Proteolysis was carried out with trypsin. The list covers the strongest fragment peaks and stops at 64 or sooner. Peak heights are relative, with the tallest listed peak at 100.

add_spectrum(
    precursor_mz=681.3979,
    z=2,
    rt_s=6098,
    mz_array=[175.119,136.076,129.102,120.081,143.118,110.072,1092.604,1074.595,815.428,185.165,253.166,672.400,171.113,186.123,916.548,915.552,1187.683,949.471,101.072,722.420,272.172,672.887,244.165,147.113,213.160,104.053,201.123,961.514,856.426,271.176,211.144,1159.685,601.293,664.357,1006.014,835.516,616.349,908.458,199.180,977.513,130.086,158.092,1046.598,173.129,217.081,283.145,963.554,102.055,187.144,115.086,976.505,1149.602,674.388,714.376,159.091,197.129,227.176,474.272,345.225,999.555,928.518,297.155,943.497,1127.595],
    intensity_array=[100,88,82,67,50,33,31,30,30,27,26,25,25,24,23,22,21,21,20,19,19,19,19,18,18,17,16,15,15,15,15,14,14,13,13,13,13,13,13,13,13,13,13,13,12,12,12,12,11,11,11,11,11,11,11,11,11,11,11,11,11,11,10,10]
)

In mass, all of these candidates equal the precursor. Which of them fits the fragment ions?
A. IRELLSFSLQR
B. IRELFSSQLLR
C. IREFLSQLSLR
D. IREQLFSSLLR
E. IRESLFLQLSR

Option D, IREQLFSSLLR.

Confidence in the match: 99%
Marked peaks:
175.119 → y1
722.420 → y6
835.516 → y7
963.554 → y8
1092.604 → y9
961.514 → b8
1074.595 → b9
1187.683 → b10
158.092 → y1-NH3
271.176 → y2-NH3
616.349 → y10-NH3²⁺
253.166 → b2-NH3
943.497 → b8-H2O
1046.598 → a9
1159.685 → a10
672.400 → prec-H2O²⁺
672.887 → prec-NH3²⁺
101.072 → imm(Q)
102.055 → imm(E)
120.081 → imm(F)